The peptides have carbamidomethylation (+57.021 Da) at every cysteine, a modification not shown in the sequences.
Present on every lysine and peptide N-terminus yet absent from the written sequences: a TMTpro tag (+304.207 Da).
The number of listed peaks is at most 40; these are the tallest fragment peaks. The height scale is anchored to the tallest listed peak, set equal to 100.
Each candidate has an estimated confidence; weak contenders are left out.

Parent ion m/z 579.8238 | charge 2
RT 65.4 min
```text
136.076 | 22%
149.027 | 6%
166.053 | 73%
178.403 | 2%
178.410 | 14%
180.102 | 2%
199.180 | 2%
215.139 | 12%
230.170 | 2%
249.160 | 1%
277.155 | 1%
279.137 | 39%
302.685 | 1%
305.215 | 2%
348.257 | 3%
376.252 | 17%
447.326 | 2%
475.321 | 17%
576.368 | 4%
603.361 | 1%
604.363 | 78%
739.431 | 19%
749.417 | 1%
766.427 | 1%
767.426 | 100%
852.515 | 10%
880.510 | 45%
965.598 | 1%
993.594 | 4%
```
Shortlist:
- AVEYLLM(ox) 0.99
Modified residues: oxidation on M7; Molecular formula: C47[13C]7H88N8[15N]2O15S; Monoisotopic mass: 1157.6327 Da; Precursor mass error: +0.3 ppm; Intensity explained: 93%; Bond coverage: 6 of 6; From protein: UV excision repair protein RAD23 homolog B (RAD23B, P54727); Stretches of unproven order: none
Assignments: y1 = 166.05; y2 = 279.14; b1 = 376.25; b2 = 475.32; b3 = 604.36; b4 = 767.43; b5 = 880.51; b6 = 993.59; y2-64 = 215.14; b4-18 = 749.42; a1 = 348.26; a2 = 447.33; a3 = 576.37; a4 = 739.43; a5 = 852.52; a6 = 965.60; internal-YL-28 = 249.16; internal-YL = 277.16; Y immonium = 136.08; intact tag = 305.22

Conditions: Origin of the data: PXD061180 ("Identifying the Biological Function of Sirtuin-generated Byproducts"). Species: Homo sapiens. Sample conditions: strain: HCT116; material: cell lysate; extract: soluble fraction after 48-58 °C heat gradient; multiplexed treatments: water control, O-acetyl-ADP-ribose, ADP-ribose, nicotinamide, NAD, AMP (1 mM each). The digestion used trypsin. Fragmentation: HCD; instrument: Orbitrap Fusion Lumos.